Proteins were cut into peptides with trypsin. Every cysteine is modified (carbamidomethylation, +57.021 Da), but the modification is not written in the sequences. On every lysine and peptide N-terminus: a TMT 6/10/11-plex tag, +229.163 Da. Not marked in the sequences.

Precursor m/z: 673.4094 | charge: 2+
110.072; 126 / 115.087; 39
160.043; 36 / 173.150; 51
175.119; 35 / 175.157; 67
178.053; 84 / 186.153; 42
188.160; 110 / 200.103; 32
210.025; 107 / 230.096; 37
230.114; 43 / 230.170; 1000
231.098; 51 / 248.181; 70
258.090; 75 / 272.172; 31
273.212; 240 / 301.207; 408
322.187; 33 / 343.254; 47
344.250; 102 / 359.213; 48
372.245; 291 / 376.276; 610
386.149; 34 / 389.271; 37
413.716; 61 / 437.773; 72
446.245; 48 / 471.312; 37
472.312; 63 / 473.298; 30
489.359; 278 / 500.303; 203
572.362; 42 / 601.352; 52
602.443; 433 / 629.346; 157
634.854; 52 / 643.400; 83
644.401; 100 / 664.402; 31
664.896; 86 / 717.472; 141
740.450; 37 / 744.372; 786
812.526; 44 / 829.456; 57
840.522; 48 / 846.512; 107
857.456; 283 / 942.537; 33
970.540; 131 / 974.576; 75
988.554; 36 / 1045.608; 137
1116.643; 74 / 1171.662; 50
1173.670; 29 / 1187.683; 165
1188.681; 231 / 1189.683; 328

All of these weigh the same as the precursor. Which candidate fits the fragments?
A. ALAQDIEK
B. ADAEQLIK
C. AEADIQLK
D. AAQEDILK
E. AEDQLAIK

It's D: AAQEDILK. Matched b and y ions by option: 4 for A, 8 for B, 6 for C, 14 for D and 6 for E.

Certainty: 99%
Annotation: 230.170 -> intact tag, 744.372 -> b5, 376.276 -> y1, 602.443 -> y3, 301.207 -> b1, 372.245 -> b2, 857.456 -> b6, 489.359 -> y2, 273.212 -> a1, 500.303 -> b3, 629.346 -> b4, 717.472 -> y4, 1045.608 -> y7, 970.540 -> b7, 846.512 -> y5, 344.250 -> a2, 664.896 -> precursor-NH3²⁺, 974.576 -> y6, 472.312 -> a3, 829.456 -> a6, 601.352 -> a4, 200.103 -> internal-AQ, 664.402 -> precursor-H2O²⁺